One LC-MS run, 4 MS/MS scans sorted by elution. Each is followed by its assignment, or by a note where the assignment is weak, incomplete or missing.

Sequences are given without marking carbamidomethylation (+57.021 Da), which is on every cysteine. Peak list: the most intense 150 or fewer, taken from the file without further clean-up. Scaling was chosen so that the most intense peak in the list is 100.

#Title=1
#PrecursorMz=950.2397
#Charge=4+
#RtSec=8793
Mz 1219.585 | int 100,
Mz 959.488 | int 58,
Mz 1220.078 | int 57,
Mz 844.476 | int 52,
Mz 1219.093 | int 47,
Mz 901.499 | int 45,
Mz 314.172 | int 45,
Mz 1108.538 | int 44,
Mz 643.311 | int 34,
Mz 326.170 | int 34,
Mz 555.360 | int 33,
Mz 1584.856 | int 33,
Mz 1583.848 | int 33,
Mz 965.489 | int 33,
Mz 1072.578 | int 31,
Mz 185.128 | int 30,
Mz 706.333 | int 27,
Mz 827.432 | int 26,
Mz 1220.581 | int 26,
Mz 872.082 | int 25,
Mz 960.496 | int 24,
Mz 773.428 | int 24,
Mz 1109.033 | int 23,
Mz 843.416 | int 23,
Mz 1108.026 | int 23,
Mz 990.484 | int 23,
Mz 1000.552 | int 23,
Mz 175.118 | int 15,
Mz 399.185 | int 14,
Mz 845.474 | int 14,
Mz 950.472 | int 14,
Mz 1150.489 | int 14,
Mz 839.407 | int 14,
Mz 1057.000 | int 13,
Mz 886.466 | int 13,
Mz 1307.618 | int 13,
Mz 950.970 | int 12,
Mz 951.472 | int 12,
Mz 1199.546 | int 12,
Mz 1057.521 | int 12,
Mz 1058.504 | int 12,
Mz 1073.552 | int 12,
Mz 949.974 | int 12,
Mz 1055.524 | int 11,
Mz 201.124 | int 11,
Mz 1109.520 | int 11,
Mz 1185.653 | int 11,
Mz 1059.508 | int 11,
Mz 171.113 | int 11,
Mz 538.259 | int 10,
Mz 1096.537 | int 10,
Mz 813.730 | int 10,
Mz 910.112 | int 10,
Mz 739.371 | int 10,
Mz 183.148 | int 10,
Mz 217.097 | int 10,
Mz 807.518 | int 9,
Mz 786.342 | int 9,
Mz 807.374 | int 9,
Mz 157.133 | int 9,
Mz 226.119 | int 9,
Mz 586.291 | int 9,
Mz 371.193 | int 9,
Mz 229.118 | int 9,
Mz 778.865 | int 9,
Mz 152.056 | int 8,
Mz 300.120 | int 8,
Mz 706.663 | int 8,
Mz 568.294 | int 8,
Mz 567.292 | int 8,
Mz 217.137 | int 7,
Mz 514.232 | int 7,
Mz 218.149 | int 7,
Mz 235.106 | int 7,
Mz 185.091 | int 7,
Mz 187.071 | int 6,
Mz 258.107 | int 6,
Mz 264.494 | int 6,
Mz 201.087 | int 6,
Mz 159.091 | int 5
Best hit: ADRPAMYMVDSDKGITNLHVPSDVIIDASMPAVIR, fairly confident, 90%
Matched peaks:
959.488: y(9)+
844.476: y(8)+
901.499: y(17)-H2O++
555.360: y(5)+
1584.856: y(15)+ isotope
1583.848: y(15)+
1072.578: y(10)+
827.432: y(8)-NH3+
960.496: y(9)+ isotope
773.428: y(7)+
1108.026: b(20)++
175.118: y(1)+
399.185: int. VPSD
845.474: y(8)+ isotope
1150.489: b(10)+
1058.504: b(19)++
1185.653: y(11)+
1096.537: y(30)+++
300.120: int. PSD
187.071: b(2)+

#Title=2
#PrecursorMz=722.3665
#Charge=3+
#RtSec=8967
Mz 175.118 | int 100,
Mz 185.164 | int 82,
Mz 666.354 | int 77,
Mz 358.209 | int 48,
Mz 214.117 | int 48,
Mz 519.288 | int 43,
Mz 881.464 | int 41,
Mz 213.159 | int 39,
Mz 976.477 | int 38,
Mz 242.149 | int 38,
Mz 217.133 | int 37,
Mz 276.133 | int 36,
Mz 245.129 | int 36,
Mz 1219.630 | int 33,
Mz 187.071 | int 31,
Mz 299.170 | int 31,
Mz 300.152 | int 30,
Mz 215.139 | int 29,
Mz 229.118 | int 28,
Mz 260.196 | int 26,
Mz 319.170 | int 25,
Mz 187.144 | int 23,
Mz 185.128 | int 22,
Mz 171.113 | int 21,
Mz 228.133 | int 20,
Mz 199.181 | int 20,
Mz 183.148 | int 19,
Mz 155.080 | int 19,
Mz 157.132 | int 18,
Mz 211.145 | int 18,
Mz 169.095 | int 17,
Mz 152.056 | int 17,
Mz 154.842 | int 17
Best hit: LGGAVGVCCQKVSEAEVFVR, tentative, 45%
Matched peaks:
175.118: y(1)+
299.170: b(4)+
171.113: b(2)+
228.133: b(3)+

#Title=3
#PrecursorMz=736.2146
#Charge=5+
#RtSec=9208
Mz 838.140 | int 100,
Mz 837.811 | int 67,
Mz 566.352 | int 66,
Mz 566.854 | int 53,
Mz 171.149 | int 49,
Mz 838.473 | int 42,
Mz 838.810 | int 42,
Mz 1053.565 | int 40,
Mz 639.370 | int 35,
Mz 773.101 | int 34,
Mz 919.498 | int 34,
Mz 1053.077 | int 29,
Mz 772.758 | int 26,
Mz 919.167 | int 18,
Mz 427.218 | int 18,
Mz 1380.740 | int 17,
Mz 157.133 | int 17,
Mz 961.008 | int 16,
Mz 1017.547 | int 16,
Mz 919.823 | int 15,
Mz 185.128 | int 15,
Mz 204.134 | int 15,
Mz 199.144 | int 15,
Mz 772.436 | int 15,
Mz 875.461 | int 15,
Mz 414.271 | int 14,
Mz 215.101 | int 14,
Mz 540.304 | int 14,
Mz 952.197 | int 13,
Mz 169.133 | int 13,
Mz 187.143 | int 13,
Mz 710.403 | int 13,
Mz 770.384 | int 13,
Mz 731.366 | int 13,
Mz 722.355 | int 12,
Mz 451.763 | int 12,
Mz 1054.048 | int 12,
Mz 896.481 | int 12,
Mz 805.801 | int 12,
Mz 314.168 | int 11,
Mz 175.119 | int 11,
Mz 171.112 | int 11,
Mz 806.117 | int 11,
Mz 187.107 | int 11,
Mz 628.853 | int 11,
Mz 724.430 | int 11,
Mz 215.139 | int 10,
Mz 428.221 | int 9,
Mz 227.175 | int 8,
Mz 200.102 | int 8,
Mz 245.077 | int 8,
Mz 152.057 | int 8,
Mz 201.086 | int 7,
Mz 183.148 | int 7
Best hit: LAPSELLVVDEPVFQQLRPLADDHRIPLTPLGK, fairly confident, 90%
Matched peaks:
838.140: y(22)+++ isotope
837.811: y(22)+++
566.352: y(10)++
566.854: y(10)++ isotope
838.473: y(22)+++ 2nd isotope
838.810: y(22)+++ 3rd isotope
639.370: int. PSELLV
919.498: y(24)+++ isotope
919.167: y(24)+++
427.218: int. PSEL
157.133: a(2)+
185.128: b(2)+
204.134: y(2)+
772.436: y(20)+++
414.271: y(4)+
540.304: int. PSELL
952.197: y(25)+++
314.168: int. VVD
187.107: y(2)-NH3+
724.430: b(7)+
428.221: int. PSEL isotope

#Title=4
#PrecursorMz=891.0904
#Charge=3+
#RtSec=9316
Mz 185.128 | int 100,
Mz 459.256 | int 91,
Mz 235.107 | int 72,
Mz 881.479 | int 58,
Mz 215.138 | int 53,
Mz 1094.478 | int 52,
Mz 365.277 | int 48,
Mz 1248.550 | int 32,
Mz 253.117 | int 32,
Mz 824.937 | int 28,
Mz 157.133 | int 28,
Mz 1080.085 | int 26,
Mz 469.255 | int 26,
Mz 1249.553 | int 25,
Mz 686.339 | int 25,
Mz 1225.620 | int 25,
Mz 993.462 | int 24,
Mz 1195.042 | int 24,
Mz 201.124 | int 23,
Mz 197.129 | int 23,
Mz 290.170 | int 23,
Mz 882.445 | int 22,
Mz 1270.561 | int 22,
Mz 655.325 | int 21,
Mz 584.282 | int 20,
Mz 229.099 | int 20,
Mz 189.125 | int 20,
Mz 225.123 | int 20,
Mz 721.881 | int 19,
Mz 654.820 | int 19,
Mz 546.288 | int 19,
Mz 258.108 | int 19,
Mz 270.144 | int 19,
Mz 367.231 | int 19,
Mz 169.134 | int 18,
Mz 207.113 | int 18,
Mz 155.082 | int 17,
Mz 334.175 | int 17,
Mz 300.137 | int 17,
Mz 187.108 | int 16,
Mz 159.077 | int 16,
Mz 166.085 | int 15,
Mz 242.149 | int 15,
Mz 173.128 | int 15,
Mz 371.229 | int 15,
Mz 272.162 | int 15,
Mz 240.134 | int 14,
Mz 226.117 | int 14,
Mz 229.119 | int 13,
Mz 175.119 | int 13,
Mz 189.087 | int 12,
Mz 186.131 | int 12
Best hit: no confident match

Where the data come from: Species listed for the study: Alteromonas macleodii and Ruegeria pomeroyi DSS-3. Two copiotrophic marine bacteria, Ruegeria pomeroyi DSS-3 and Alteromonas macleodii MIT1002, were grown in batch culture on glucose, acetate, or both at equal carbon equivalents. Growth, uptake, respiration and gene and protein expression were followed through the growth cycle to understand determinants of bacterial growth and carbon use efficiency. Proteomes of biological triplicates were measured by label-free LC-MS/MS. The sample: strain: DSS-3; material: cells; medium: glucose + acetate. Protein digestion was performed with trypsin. MS instrument: Orbitrap Fusion.